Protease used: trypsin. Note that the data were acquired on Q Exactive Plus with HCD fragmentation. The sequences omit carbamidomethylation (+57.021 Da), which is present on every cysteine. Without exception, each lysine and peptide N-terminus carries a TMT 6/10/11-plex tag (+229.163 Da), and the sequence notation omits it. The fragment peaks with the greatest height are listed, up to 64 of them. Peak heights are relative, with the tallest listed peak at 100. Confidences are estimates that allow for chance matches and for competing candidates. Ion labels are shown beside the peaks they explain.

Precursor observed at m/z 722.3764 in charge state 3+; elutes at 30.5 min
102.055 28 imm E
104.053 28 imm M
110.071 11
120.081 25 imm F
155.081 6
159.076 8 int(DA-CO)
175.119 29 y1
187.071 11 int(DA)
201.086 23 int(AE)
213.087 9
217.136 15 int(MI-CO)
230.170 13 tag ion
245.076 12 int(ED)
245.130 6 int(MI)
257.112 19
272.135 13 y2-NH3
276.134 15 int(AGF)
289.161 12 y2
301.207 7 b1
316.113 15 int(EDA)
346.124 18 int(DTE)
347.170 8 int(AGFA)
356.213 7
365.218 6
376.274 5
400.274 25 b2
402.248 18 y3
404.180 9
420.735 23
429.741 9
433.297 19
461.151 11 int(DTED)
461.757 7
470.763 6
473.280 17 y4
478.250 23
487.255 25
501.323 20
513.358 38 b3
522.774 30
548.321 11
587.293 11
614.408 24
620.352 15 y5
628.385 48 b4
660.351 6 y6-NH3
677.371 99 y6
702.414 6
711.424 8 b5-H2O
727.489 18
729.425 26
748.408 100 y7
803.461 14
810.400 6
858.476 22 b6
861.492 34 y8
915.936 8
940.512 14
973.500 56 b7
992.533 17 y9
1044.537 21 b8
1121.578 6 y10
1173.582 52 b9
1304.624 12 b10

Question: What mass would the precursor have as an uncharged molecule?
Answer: By the relation M = (m/z − 1.00728) × 3, M is 2164.107 Da.

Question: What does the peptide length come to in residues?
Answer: It has 18 residues.

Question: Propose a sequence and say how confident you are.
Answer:
1. AVIDTEDAEMIAGFAINR	confident

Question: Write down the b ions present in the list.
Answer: b1, b2, b3, b4, b6, b7, b8, b9 and b10.

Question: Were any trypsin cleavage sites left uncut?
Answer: No, none.

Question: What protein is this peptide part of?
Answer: Cobyric acid synthase (cobQ, A0A5P6N7C3), residues 181 to 198.